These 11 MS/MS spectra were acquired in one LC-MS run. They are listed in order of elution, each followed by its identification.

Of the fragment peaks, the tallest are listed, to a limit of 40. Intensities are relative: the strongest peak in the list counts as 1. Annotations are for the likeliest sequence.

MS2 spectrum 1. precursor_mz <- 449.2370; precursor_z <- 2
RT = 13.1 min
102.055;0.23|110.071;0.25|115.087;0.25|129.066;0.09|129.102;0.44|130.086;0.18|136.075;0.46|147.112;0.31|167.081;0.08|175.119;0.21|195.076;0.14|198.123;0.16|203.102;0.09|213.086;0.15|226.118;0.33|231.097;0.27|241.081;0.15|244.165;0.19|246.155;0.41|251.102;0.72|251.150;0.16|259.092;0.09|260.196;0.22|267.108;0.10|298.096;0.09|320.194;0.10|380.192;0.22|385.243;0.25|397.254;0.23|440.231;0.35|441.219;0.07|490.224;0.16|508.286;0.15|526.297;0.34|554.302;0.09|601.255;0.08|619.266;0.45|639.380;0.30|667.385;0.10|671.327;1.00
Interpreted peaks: 147.112 -> y1+ +K, 260.196 -> y2+ +L, 397.254 -> y3+ +H, 526.297 -> y4+ +E, 639.380 -> y5+ +I, 320.194 -> y5++, 259.092 -> b2+ +EE, 129.102 -> y1-H2O+, 130.086 -> y1-NH3+, 508.286 -> y4-H2O+, 241.081 -> b2-H2O+, 102.055 -> a1+, 231.097 -> a2+, 440.231 -> parent-H2O++, 380.192 -> int(IEH), 110.071 -> imm(H)
Best candidate: EEIEHLK
Confidence in the match: firm
Modifications: none
Calculated mass: 896.4603 Da
Mass error: -1.0 ppm
Intensity explained: 40%
Backbone bonds with an ion: 5 of 6
Neutral mass: 896.459 Da

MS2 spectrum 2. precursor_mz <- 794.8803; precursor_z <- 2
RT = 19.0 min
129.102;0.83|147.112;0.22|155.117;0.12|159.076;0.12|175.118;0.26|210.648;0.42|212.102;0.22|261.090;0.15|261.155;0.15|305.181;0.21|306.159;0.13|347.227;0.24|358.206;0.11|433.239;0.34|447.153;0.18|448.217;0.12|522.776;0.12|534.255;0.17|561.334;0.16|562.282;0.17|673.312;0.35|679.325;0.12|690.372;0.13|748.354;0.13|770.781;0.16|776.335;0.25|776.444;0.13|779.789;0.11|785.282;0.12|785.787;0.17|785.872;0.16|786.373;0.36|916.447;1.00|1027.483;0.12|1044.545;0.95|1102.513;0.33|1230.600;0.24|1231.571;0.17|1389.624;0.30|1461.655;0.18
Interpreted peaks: 147.112 -> y1+ +K, 305.181 -> y3+ +GT, 433.239 -> y5+ +GA, 562.282 -> y6+ +E, 748.354 -> y7+ +W, 916.447 -> y9+ +PA, 1102.513 -> y11+ +GE, 1389.624 -> y14+ +SAE, 358.206 -> b4+, 673.312 -> b7+ +EGE, 1027.483 -> b10+ +PAW, 129.102 -> y1-H2O+, 785.872 -> parent-H2O++, 786.373 -> parent-NH3++
Best candidate: KASAEGEPAWEGAGTK
Confidence in the match: firm
Modifications: none
Calculated mass: 1587.7529 Da
Mass error: -4.3 ppm
Intensity explained: 47%
Backbone bonds with an ion: 9 of 15
Neutral mass: 1587.746 Da

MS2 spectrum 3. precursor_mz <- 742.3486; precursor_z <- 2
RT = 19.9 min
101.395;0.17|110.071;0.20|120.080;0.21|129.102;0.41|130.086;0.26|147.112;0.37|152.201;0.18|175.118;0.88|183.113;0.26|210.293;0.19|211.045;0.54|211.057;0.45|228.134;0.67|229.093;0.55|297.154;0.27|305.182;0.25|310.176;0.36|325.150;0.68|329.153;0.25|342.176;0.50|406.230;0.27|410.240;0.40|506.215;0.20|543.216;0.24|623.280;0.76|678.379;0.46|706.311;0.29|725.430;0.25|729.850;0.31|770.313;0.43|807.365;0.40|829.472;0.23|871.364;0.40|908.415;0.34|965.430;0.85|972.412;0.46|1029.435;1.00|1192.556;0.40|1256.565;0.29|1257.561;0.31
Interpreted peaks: 147.112 -> y1+ +K, 305.182 -> y3+ +GT, 406.230 -> y4+ +T, 623.280 -> y6+ +GC[Carbamidomethyl], 770.313 -> y7+ +M[Oxidation], 871.364 -> y8+ +T, 972.412 -> y9+ +T, 1029.435 -> y10+ +G, 1256.565 -> y13+ +GGL, 228.134 -> b2+ +LN, 342.176 -> b4+ +GG, 129.102 -> y1-H2O+, 130.086 -> y1-NH3+, 807.365 -> y8-CH4SO+, 908.415 -> y9-CH4SO+, 965.430 -> y10-CH4SO+, 506.215 -> y10-H2O++, 1192.556 -> y13-CH4SO+, 325.150 -> b4-NH3+, 229.093 -> int(NGG), 1257.561 -> y13+ 13C
Best candidate: LNGGLGTTM[Oxidation]GC[Carbamidomethyl]TGTK
Confidence in the match: firm
Modifications: oxidation on M9 and carbamidomethylation on C11
Calculated mass: 1482.6807 Da
Mass error: +1.3 ppm
Intensity explained: 62%
Backbone bonds with an ion: 10 of 14
Neutral mass: 1482.683 Da

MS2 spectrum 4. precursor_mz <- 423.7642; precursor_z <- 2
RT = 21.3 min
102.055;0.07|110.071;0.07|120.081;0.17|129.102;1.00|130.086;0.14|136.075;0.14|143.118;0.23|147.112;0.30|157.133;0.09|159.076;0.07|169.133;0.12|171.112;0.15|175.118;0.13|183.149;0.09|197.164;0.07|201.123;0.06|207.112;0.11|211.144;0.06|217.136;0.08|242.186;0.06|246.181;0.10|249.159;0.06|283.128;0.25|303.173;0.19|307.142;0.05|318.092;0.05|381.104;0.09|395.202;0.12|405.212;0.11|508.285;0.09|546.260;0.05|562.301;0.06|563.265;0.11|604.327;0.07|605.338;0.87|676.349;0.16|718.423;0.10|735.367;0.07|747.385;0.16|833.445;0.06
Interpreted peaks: 175.118 -> y1+ +R, 395.202 -> y3+ +YG, 508.285 -> y4+ +L, 605.338 -> y5+ +P, 303.173 -> y5++, 718.423 -> y6+ +L, 242.186 -> b2+ +KL, 136.075 -> imm(Y)
Best candidate: KLPLYGR
Confidence in the match: firm
Modifications: none
Calculated mass: 845.5123 Da
Mass error: +1.8 ppm
Intensity explained: 28%
Backbone bonds with an ion: 5 of 6
Neutral mass: 845.514 Da

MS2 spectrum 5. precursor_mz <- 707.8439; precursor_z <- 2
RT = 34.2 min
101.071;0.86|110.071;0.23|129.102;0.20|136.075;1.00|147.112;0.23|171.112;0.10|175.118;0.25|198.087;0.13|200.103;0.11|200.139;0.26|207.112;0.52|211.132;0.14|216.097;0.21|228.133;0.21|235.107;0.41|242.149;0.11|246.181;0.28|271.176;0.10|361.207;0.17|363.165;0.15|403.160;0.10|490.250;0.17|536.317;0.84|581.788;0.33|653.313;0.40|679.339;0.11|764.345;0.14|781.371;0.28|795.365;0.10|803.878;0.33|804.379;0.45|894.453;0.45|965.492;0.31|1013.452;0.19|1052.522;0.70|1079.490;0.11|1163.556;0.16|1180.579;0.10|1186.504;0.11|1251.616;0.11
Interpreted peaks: 147.112 -> y1+ +K, 246.181 -> y2+ +V, 361.207 -> y3+ +D, 490.250 -> y4+ +E, 653.313 -> y5+ +Y, 781.371 -> y6+ +Q, 894.453 -> y7+ +L, 965.492 -> y8+ +A, 1052.522 -> y9+ +S, 1180.579 -> y10+ +Q, 1251.616 -> y11+ +A, 235.107 -> b2+ +YA, 363.165 -> b3+ +Q, 129.102 -> y1-H2O+, 764.345 -> y6-NH3+, 1163.556 -> y10-NH3+, 581.788 -> y10-H2O++, 207.112 -> a2+, 198.087 -> int(QS-H2O), 200.103 -> int(AQ), 216.097 -> int(QS), 242.149 -> int(LQ), 101.071 -> imm(Q), 136.075 -> imm(Y)
Best candidate: YAQSALQYEDVK
Confidence in the match: firm
Modifications: none
Calculated mass: 1413.6776 Da
Mass error: -3.1 ppm
Intensity explained: 67%
Backbone bonds with an ion: 11 of 11
Neutral mass: 1413.673 Da

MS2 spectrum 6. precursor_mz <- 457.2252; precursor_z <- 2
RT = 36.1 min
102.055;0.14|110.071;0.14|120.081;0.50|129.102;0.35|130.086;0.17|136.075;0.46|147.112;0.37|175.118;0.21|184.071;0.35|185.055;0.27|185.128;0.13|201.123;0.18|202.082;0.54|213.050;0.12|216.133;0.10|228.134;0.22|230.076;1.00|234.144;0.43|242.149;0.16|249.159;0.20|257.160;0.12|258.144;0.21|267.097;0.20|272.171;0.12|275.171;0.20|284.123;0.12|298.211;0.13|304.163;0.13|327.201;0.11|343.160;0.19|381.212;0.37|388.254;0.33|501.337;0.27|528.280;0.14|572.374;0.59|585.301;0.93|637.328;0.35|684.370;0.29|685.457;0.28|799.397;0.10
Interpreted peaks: 147.112 -> y1+ +K, 234.144 -> y2+ +S, 381.212 -> y3+ +F, 528.280 -> y4+ +F, 585.301 -> y5+ +G, 684.370 -> y6+ +V, 799.397 -> y7+ +D, 230.076 -> b2+ +ND, 129.102 -> y1-H2O+, 130.086 -> y1-NH3+, 216.133 -> y2-H2O+, 213.050 -> b2-NH3+, 202.082 -> a2+, 304.163 -> int(VGF), 120.081 -> imm(F)
Best candidate: NDVGFFSK
Confidence in the match: firm
Modifications: none
Calculated mass: 912.4341 Da
Mass error: +1.9 ppm
Intensity explained: 49%
Backbone bonds with an ion: 7 of 7
Neutral mass: 912.436 Da
Likely interfering peptide: NDLAILQK, charge 2, m/z 457.77; its peaks: 275.171 -> y2+, 343.160 -> b3+, 388.254 -> y3+, 501.337 -> y4+, 572.374 -> y5+, 685.457 -> y6+

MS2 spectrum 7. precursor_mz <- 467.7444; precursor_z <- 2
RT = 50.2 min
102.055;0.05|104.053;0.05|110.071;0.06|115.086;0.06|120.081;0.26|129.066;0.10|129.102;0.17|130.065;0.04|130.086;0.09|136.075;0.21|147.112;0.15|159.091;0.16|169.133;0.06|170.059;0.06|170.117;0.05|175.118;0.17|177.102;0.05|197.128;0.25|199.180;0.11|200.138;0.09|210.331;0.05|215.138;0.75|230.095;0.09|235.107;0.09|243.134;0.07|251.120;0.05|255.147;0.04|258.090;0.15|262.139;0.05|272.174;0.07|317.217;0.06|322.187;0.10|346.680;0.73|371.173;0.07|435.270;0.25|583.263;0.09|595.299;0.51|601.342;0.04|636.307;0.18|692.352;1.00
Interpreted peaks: 175.118 -> y1+ +R, 322.187 -> y2+ +F, 435.270 -> y3+ +I, 595.299 -> y4+ +C[Carbamidomethyl], 692.352 -> y5+ +P, 346.680 -> y5++, 243.134 -> b2+ +EI, 102.055 -> a1+, 215.138 -> a2+, 230.095 -> int(PC[Carbamidomethyl]-CO), 258.090 -> int(PC[Carbamidomethyl]), 371.173 -> int(IPC[Carbamidomethyl]), 120.081 -> imm(F)
Best candidate: EIPC[Carbamidomethyl]IFR
Confidence in the match: good
Modifications: carbamidomethylation on C4
Calculated mass: 933.4742 Da
Mass error: +0.0 ppm
Intensity explained: 63%
Backbone bonds with an ion: 5 of 6
Neutral mass: 933.474 Da

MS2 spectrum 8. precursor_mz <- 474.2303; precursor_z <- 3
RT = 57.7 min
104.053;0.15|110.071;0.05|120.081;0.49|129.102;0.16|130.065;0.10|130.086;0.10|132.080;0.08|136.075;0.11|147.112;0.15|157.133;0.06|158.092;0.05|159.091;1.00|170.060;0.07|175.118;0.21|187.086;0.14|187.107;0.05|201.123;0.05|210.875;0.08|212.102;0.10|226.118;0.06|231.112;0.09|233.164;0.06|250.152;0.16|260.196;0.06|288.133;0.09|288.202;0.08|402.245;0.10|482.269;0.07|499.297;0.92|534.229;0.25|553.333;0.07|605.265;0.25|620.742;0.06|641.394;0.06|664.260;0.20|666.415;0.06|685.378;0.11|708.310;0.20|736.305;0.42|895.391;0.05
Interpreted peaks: 175.118 -> y1+ +R, 288.202 -> y2+ +L, 402.245 -> y3+ +N, 499.297 -> y4+ +P, 250.152 -> y4++, 685.378 -> y5+ +W, 534.229 -> b4+, 605.265 -> b5+ +A, 736.305 -> b6+ +M, 158.092 -> y1-NH3+, 482.269 -> y4-NH3+, 708.310 -> a6+, 212.102 -> int(PN), 104.053 -> imm(M), 120.081 -> imm(F), 159.091 -> imm(W)
Best candidate: DRFDAMWPNLR
Confidence in the match: firm
Modifications: none
Calculated mass: 1419.6718 Da
Mass error: -1.9 ppm
Intensity explained: 69%
Backbone bonds with an ion: 7 of 10
Neutral mass: 1419.669 Da

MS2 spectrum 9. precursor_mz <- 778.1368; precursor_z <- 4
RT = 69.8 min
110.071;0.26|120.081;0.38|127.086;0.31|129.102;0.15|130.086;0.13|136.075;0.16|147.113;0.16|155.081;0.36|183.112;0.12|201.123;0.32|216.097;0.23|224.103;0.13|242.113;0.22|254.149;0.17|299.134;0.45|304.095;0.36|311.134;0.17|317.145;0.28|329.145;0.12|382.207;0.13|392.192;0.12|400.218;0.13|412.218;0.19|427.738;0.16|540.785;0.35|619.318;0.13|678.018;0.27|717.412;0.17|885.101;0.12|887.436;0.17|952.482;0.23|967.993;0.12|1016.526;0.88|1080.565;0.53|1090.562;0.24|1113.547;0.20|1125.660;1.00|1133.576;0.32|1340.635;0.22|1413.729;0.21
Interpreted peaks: 147.113 -> y1+ +K, 717.412 -> y7+, 427.738 -> y8++ +H, 1080.565 -> y10+ +PE, 540.785 -> y10++, 1413.729 -> y13+ +YGI, 967.993 -> y18++, 1016.526 -> y19++ +P, 678.018 -> y19+++, 1133.576 -> y21++ +SF, 155.081 -> b2+ +GP, 242.113 -> b3+ +S, 329.145 -> b4+ +S, 129.102 -> y1-H2O+, 130.086 -> y1-NH3+, 224.103 -> b3-H2O+, 311.134 -> b4-H2O+, 127.086 -> a2+, 183.112 -> int(IS-H2O), 201.123 -> int(IS), 254.149 -> int(PGV), 304.095 -> int(GMD), 619.318 -> int(PGVEHV), 110.071 -> imm(H), 120.081 -> imm(F), 136.075 -> imm(Y)
Best candidate: GPSSVGMDISFPGVEHVYGIPEHADSLALK
Confidence in the match: good
Modifications: none
Calculated mass: 3108.5226 Da
Mass error: -1.5 ppm
Intensity explained: 64%
Backbone bonds with an ion: 11 of 29
Neutral mass: 3108.518 Da

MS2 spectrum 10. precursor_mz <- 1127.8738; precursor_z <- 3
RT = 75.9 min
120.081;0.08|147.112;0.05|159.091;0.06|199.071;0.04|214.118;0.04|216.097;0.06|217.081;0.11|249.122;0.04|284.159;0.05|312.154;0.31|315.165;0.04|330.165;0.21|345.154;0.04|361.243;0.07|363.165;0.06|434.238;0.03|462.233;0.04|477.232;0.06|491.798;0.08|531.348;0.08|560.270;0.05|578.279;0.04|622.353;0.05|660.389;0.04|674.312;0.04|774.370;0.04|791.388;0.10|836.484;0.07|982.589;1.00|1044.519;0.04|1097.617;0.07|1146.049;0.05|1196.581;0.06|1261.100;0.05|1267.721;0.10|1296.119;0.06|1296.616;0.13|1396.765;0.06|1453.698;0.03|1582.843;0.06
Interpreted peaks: 147.112 -> y1+ +K, 361.243 -> y3+ +TI, 531.348 -> y5+ +GI, 660.389 -> y6+ +E, 982.589 -> y9+ +PPK, 491.798 -> y9++, 1097.617 -> y10+ +D, 1267.721 -> y12+ +GL, 1396.765 -> y13+ +E, 1582.843 -> y14+ +W, 1044.519 -> y18++, 1296.119 -> y23++, 217.081 -> b2+ +DT, 330.165 -> b3+ +I, 477.232 -> b4+ +F, 578.279 -> b5+ +T, 791.388 -> b7+ +NV, 199.071 -> b2-H2O+, 312.154 -> b3-H2O+, 560.270 -> b5-H2O+, 674.312 -> b6-H2O+, 774.370 -> b7-NH3+, 214.118 -> int(NV), 216.097 -> int(TN), 249.122 -> int(FT), 315.165 -> int(TNV), 345.154 -> int(FTN-H2O), 363.165 -> int(FTN), 462.233 -> int(FTNV), 622.353 -> int(PPKEGI), 120.081 -> imm(F), 159.091 -> imm(W), 1296.616 -> y23++ 13C
Best candidate: DTIFTNVAETSDGDFWWEGLDPPKEGITIK
Confidence in the match: firm
Modifications: none
Calculated mass: 3380.6089 Da
Mass error: -2.7 ppm
Intensity explained: 91%
Backbone bonds with an ion: 15 of 29
Neutral mass: 3380.600 Da

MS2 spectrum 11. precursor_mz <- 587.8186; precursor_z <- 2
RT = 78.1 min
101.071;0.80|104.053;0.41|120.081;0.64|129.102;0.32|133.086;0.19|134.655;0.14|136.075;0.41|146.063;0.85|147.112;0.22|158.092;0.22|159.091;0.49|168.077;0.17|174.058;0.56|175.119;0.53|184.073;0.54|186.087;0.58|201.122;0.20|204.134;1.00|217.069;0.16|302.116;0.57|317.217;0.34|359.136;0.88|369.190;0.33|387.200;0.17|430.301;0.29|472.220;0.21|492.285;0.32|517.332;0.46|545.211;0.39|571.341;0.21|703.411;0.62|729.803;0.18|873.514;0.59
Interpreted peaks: 147.112 -> y1+ +K, 204.134 -> y2+ +G, 317.217 -> y3+ +I, 430.301 -> y4+ +L, 517.332 -> y5+ +S, 703.411 -> y6+ +W, 873.514 -> y8+ +GL, 174.058 -> b1+ +[Acetyl]-M, 302.116 -> b2+ +Q, 359.136 -> b3+ +G, 472.220 -> b4+ +L, 129.102 -> y1-H2O+, 492.285 -> y9-H2O++, 146.063 -> a1+, 158.092 -> int(QG-CO), 186.087 -> int(QG), 201.122 -> int(SL), 369.190 -> int(LWS-H2O), 387.200 -> int(LWS), 101.071 -> imm(Q), 104.053 -> imm(M), 159.091 -> imm(W)
Best candidate: [Acetyl]-MQGLWSLIGK
Confidence in the match: firm
Modifications: acetylation on the N-terminus
Calculated mass: 1173.6216 Da
Mass error: +0.9 ppm
Intensity explained: 75%
Backbone bonds with an ion: 9 of 9
Neutral mass: 1173.623 Da

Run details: Sample from Actinia fragacea. Digest: trypsin. The instrument used was Q Exactive HF.